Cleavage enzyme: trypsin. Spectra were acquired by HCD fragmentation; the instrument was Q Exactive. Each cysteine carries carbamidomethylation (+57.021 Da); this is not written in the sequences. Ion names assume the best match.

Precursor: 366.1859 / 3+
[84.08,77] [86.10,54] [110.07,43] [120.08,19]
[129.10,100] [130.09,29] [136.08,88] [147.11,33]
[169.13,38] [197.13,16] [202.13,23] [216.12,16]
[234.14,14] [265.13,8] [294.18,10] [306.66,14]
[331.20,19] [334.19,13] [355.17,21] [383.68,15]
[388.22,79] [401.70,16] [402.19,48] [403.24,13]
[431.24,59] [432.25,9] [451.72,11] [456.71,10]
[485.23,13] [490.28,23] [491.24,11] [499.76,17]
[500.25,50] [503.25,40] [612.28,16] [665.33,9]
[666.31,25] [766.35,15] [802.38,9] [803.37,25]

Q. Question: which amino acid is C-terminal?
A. Lysine (K)

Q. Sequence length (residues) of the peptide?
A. Residue count: 10.

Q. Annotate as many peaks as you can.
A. 147.11 -> y1 +K; 234.14 -> y2 +S; 331.20 -> y3 +P; 451.72 -> y8^2+; 500.25 -> y9^2+ +P; 766.35 -> b7; 129.10 -> y1-H2O; 130.09 -> y1-NH3; 84.08 -> Imm-K-NH3

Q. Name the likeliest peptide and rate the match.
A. PPCSPVQPSK
How sure: very high, 99%

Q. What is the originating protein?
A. Double-stranded RNA-binding protein Staufen homolog 2 (STAU2, Q9NUL3), residues 489 to 498.

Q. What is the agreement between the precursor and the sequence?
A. We calculate m/z 366.1867, so the error is -2.2 ppm.